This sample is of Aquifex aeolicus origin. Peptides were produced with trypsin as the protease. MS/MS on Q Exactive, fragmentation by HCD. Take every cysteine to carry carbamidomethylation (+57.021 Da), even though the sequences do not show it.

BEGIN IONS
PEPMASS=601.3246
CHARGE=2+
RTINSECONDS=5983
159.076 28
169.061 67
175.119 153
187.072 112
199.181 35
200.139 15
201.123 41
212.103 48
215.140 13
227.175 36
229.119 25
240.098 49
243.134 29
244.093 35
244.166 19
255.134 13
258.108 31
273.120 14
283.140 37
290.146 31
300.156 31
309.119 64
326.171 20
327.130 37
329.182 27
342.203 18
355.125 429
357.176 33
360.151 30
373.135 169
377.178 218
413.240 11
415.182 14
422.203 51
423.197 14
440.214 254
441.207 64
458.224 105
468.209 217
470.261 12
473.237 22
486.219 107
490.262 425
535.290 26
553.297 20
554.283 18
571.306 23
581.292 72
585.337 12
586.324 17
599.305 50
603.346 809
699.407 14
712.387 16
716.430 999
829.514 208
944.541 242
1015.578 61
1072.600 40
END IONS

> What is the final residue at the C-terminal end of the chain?
Arginine, written R.

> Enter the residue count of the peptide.
11 residues long.

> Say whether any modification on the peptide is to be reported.
No modifications to list.

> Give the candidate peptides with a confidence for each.
EGADIIILSDR (almost certain)

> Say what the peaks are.
159.076 is a2, 169.061 is b2-H2O, 175.119 is y1, 187.072 is b2, 199.181 is internal-II-CO, 201.123 is internal-LS, 227.175 is internal-II, 229.119 is internal-DI, 240.098 is b3-H2O, 244.093 is internal-GAD, 258.108 is b3, 273.120 is y2-NH3, 290.146 is y2, 300.156 is internal-ADI, 342.203 is internal-DII, 355.125 is b4-H2O, 357.176 is internal-GADI, 360.151 is y3-NH3, 373.135 is b4, 377.178 is y3, 413.240 is internal-ADII, 458.224 is a5, 468.209 is b5-H2O, 473.237 is y4-NH3, 486.219 is b5, 490.262 is y4, 571.306 is a6, 581.292 is b6-H2O, 585.337 is y5-H2O, 586.324 is y5-NH3, 599.305 is b6, 603.346 is y5, 699.407 is y6-NH3, 712.387 is b7, 716.430 is y6, 829.514 is y7, 944.541 is y8, 1015.578 is y9, 1072.600 is y10

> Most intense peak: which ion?
Identity of m/z 716.430: y6 - the last 6 residues (IILSDR), charge 1+.

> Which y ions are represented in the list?
y1, y2, y3, y4, y5, y6, y7, y8, y9 and y10.

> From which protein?
Glutamate synthase [NADPH] large chain (gltB, O67512), residues 621 to 631.

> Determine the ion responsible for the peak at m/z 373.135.
The m/z 373.135 peak is b4, meaning the first 4 residues (EGAD), charge 1+.